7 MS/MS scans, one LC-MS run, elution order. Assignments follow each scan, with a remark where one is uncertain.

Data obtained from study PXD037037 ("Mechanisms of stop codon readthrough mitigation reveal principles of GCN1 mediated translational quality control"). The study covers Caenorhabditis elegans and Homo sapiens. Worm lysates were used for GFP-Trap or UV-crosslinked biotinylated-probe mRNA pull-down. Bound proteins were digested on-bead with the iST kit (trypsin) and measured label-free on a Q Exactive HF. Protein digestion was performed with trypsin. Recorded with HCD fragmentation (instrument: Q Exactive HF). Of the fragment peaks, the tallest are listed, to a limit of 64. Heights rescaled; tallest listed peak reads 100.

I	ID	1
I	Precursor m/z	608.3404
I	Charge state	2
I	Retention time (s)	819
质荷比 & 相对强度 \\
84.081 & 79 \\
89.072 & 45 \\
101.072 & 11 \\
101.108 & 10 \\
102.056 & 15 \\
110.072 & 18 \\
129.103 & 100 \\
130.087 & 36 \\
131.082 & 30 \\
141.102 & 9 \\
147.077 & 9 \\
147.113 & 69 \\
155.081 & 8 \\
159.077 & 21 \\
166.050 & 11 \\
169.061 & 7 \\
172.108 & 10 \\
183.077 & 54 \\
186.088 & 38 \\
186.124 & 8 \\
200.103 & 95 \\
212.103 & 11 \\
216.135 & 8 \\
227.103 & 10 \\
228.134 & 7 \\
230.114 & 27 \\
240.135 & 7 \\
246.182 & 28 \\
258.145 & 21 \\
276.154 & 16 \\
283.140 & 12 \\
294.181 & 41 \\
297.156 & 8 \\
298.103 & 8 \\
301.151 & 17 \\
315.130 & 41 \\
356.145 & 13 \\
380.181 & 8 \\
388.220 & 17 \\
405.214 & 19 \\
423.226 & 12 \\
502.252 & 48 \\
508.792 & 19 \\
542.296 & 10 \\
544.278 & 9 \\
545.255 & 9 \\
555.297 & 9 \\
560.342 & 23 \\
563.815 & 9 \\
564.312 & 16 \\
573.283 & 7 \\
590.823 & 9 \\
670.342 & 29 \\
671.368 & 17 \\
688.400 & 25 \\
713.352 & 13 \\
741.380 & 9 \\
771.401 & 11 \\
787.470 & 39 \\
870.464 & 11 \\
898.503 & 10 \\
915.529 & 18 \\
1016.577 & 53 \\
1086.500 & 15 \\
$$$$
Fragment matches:
y1-H2O+: 129.10
b2+: 200.10
immonium K-NH3: 84.08
y1+: 147.11
b2-NH3+: 183.08
y8+: 1016.58
y6+: 787.47
y1-NH3+: 130.09
y2+: 246.18
y5+: 688.40
y4+: 560.34
y8++: 508.79
y7+: 915.53
b3+: 301.15
y5-NH3+: 671.37
y9-NH3++: 564.31
immonium E: 102.06
b3-H2O+: 283.14
immonium Q: 101.07
VQK[Carbamidomethyl]E internal: 542.30
a2+: 172.11
y7-NH3+: 898.50
immonium K: 101.11
y9-H2O++: 563.82
Assignment: AQTQVQK[Carbamidomethyl]EVK 70% or something else 30%

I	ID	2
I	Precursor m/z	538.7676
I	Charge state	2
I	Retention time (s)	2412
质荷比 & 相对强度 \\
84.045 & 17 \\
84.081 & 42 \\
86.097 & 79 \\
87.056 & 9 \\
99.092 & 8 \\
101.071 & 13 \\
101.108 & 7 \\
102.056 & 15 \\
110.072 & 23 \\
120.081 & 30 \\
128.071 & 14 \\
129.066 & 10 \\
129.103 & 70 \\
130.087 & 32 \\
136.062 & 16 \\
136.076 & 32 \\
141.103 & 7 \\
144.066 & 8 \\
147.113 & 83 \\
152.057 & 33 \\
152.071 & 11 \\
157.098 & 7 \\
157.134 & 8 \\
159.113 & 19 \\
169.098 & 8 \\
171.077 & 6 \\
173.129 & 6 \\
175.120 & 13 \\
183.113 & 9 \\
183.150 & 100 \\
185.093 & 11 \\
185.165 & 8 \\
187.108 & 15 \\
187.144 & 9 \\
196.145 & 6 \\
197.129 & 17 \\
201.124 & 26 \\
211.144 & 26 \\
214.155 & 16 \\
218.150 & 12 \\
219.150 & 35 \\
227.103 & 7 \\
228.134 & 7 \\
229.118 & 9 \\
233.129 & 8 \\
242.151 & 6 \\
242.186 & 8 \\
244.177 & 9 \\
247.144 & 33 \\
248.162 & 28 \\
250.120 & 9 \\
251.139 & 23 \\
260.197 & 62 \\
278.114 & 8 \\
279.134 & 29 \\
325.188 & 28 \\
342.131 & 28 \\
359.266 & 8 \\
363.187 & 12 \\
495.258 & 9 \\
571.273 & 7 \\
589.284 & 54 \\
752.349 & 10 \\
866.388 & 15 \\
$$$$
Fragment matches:
a2+: 183.15
y1+: 147.11
immonium L/I: 86.10
y1-H2O+: 129.10
y5+: 589.28
immonium K-NH3: 84.08
y1-NH3+: 130.09
immonium Y: 136.08
PED internal: 342.13
b3+: 325.19
y2+: 248.16
b2+: 211.14
immonium E-H2O: 84.05
immonium E: 102.06
y7+: 866.39
y3+: 363.19
y6+: 752.35
immonium N: 87.06
immonium K: 101.11
y5-H2O+: 571.27
Assignment: PINYPEDTK 99%
Modifications: none | Mass error: +1.9 ppm | Intensity explained: 52% | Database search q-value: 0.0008 | From protein: Leucine aminopeptidase 1 (lap-1, P34629) | Position in protein: 99-107 | Residues the ladder does not order: P1-I2, P5-E6

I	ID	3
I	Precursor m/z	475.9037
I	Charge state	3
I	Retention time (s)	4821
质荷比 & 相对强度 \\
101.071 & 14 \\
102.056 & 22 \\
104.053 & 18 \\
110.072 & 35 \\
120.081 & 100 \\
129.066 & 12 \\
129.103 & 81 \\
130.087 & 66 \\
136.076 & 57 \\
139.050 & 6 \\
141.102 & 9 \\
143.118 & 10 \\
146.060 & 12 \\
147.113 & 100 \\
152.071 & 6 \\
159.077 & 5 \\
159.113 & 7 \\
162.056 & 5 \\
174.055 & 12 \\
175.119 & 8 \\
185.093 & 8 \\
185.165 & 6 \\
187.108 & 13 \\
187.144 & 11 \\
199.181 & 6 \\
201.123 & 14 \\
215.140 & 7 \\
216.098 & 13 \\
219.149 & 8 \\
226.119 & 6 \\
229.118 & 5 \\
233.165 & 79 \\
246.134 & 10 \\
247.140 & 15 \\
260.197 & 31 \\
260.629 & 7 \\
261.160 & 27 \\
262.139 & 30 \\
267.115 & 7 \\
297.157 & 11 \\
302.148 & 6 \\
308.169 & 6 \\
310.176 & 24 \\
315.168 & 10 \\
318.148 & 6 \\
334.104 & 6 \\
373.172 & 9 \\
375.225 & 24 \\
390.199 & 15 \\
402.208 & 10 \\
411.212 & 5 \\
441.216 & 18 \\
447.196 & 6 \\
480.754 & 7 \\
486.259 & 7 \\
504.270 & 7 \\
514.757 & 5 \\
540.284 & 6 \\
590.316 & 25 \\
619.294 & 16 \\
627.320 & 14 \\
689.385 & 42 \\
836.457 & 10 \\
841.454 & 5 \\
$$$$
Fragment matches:
y1+: 147.11
y1-H2O+: 129.10
y1-NH3+: 130.09
immonium Y: 136.08
immonium H: 110.07
y2+: 310.18
immonium E: 102.06
immonium M: 104.05
y3+: 441.22
y5+: 627.32
y8-H2O++: 480.75
b3+: 334.10
b4+: 447.20
y4+: 540.28
SVM internal: 318.15
y7+: 841.45
Assignment: M[Oxidation]EGIHTLSVMYK with an M+1 precursor 98%
Modifications: oxidation on M1 | Intensity explained: 40% | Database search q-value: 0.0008 | From protein: Calponin-homology (CH) domain-containing protein (fln-1, U4PBJ9) | Position in protein: 1822-1833 | Residues the ladder does not order: M1-G3, T6-L7

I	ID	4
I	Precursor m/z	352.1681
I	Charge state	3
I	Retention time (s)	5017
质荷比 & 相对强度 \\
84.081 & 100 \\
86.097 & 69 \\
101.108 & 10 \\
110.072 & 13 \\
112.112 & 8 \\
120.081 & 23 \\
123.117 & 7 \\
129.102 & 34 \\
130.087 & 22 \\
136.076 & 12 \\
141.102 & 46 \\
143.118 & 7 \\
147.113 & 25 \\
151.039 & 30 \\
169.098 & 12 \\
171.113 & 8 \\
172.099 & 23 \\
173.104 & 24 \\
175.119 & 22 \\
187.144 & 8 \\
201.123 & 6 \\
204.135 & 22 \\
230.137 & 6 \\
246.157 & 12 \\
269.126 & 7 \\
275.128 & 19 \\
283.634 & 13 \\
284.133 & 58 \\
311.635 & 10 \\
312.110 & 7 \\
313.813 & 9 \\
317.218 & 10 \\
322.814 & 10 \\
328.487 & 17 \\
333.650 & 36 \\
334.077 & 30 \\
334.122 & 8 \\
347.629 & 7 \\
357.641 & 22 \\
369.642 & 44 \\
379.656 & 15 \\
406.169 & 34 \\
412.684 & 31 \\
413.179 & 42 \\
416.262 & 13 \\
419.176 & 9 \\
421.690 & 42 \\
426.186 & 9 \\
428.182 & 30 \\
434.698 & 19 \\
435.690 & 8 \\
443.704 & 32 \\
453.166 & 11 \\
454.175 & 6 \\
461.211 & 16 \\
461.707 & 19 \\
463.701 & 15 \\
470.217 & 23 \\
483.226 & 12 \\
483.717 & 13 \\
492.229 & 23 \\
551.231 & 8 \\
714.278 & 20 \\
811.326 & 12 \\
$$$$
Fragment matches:
immonium K-NH3: 84.08
immonium L/I: 86.10
a2+: 141.10
y1-H2O+: 129.10
y8++: 443.70
y1+: 147.11
immonium F: 120.08
y9++: 492.23
y2+: 204.14
y1-NH3+: 130.09
y8-H2O++: 434.70
y9+++: 328.49
y9-NH3++: 483.72
y9-H2O++: 483.23
b2+: 169.10
y4-NH3+: 453.17
y3+: 317.22
immonium K: 101.11
Assignment: APPTFADLGK with a calcium ion in place of two protons (+37.947 Da); the site is not settled 90%
From protein: Probable voltage-dependent anion-selective channel (vdac-1, Q21752) | Position in protein: 2-11

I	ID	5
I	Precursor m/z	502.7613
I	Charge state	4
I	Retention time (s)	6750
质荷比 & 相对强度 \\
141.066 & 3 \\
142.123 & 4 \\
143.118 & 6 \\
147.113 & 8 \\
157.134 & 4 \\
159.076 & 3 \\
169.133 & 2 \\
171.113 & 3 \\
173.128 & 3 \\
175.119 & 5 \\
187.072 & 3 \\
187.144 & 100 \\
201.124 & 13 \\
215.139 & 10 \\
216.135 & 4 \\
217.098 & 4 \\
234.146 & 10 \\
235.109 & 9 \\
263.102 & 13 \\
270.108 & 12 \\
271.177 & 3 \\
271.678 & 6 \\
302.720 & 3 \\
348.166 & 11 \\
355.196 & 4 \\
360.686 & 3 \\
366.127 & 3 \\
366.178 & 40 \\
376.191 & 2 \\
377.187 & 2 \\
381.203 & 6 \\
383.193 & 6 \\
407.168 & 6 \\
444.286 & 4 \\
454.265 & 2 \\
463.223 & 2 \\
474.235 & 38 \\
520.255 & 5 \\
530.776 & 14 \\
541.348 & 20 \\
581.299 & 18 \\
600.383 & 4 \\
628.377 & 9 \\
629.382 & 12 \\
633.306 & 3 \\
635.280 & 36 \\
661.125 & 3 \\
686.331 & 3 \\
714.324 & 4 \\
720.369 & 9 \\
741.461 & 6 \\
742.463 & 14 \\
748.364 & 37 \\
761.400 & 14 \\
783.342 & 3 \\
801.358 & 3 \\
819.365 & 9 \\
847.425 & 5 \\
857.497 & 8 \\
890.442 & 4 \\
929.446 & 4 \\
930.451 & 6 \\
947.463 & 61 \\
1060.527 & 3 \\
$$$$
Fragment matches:
TI-CO internal: 187.14
y8+: 947.46
b3+: 366.18
y8++: 474.24
b7+: 748.36
b6+: 635.28
y10++: 581.30
y6+: 761.40
y9++: 530.78
VT internal: 201.12
PGD internal: 270.11
b3-H2O+: 348.17
TI internal: 215.14
y2+: 234.15
a7+: 720.37
y1+: 147.11
IG-CO internal: 143.12
PGDL internal: 383.19
HPGD internal: 407.17
y6++: 381.20
b5+: 520.26
b8+: 847.43
y4+: 444.29
y8-H2O+: 929.45
y7+: 890.44
y2-H2O+: 216.14
GE-CO internal: 159.08
IG internal: 171.11
VT-CO internal: 173.13
GE internal: 187.07
Assignment: DIHPGDLVTIGEC[Carbamidomethyl]R[Deamidated]PLSK 85% or something else 15%
Modifications: carbamidomethylation on C13 and citrullination on R14 | Mass error: +3.3 ppm | Intensity explained: 73% | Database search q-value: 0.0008 | From protein: Small ribosomal subunit protein uS17 (rps-11, Q20206) | Position in protein: 116-133 | Residues the ladder does not order: D1-H3, P4-G5, C13-R14, P15-L16

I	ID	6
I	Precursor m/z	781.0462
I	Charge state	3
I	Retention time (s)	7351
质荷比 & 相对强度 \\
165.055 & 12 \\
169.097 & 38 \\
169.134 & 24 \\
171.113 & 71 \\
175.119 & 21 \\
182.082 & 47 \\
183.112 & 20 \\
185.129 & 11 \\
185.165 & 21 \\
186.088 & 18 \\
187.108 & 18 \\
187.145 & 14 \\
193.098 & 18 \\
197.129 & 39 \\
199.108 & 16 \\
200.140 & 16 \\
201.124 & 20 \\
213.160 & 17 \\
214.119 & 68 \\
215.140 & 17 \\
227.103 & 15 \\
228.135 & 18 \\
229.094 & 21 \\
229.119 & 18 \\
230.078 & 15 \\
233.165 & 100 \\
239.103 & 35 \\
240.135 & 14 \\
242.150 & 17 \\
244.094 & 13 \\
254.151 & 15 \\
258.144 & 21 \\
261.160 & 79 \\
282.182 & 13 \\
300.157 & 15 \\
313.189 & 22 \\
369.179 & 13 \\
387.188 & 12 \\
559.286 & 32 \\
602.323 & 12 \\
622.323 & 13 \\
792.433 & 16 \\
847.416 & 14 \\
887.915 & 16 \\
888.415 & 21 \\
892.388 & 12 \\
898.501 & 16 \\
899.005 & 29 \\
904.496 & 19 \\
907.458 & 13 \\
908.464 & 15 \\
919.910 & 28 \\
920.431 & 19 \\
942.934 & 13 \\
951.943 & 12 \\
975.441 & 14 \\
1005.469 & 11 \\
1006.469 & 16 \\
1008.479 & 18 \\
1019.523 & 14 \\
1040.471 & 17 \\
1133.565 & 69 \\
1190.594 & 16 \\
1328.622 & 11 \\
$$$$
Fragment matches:
a2+: 233.17
b2+: 261.16
y10+: 1133.57
y7+: 792.43
y8+ isotope: 908.46
y8+: 907.46
Assignment: LFLQDFM[Oxidation]TGHPEDAFAAERK with an M+2 precursor 60% or something else 40%

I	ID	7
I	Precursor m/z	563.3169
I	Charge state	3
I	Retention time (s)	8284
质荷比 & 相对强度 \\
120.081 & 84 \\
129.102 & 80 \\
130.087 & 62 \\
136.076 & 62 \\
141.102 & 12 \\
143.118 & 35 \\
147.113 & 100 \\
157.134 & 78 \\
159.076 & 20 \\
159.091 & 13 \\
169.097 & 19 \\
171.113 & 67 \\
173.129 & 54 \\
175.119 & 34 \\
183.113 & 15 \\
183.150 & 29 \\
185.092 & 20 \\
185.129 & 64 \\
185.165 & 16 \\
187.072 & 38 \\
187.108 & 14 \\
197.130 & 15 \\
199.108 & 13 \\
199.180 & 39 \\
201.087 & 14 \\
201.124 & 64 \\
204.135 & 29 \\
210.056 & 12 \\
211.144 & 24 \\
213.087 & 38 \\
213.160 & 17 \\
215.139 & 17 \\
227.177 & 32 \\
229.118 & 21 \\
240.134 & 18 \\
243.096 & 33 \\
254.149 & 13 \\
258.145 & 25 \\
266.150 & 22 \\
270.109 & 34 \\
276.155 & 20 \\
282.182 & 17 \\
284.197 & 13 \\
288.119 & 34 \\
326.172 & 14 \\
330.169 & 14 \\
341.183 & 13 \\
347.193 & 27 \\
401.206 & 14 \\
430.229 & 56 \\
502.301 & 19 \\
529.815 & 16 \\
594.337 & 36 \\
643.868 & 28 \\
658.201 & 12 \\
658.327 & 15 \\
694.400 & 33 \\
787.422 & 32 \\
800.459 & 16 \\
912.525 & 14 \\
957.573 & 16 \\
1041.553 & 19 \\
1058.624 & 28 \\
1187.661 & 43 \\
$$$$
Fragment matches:
y1+: 147.11
y1-H2O+: 129.10
b2+: 171.11
y1-NH3+: 130.09
y10+: 1187.66
y10++: 594.34
a2+: 143.12
GET internal: 288.12
GET-H2O internal: 270.11
y12++: 694.40
y14++: 787.42
y11++: 643.87
y9+: 1058.62
y3+: 347.19
y2-H2O+: 258.15
y2+: 276.16
y8+: 957.57
y9++: 529.82
b4+: 401.21
y3-NH3+: 330.17
Assignment: LGETVETLDRLLAEK with an M+1 precursor 99%
Modifications: none | Intensity explained: 38% | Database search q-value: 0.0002 | From protein: Homeobox protein cut-like ceh-44 (ceh-44, Q9BL02) | Position in protein: 374-388 | Residues the ladder does not order: L8-L12